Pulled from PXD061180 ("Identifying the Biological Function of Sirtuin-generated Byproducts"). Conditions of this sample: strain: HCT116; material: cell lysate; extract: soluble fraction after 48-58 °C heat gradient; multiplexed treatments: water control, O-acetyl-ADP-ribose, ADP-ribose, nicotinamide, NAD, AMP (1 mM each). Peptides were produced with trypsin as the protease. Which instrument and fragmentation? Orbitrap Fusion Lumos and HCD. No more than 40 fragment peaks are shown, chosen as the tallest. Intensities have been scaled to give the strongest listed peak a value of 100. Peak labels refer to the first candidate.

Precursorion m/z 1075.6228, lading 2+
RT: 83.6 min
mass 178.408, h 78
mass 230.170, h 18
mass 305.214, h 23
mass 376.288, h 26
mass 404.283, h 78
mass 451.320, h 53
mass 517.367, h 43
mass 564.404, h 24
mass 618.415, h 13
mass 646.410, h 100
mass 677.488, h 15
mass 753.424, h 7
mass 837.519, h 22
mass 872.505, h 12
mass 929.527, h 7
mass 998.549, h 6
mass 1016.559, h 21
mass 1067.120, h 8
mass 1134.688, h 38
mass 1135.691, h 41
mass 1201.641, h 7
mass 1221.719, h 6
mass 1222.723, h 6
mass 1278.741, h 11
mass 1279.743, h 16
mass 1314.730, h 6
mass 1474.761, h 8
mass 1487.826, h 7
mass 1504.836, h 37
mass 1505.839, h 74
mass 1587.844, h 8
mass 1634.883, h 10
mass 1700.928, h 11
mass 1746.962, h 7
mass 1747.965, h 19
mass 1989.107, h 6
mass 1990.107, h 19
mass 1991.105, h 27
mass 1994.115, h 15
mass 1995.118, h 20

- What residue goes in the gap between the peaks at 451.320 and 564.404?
  The spacing comes out at 113.084. That corresponds to leucine or isoleucine (L/I), residue mass 113.084.

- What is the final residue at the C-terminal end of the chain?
  Lysine, written K.

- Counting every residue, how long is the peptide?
  14 residues.

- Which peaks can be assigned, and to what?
  305.214 = tag ion | 376.288 = a_1 | 404.283 = b_1 | 451.320 = y_1 | 517.367 = b_2 | 564.404 = y_2 | 618.415 = a_3 | 646.410 = b_3 | 677.488 = y_3 | 837.519 = y_4 | 872.505 = b_5 | 929.527 = b_6 | 998.549 = b_7-H2O | 1016.559 = b_7 | 1134.688 = y_7 | 1135.691 = y_7 isotope | 1221.719 = y_8 | 1222.723 = y_8 isotope | 1278.741 = y_9 | 1279.743 = y_9 isotope | 1504.836 = y_11 | 1746.962 = y_13

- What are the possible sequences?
  [TMTpro]-VLEPEGSPSLC[Carbamidomethyl]LLK[TMTpro]
Confidence: 99%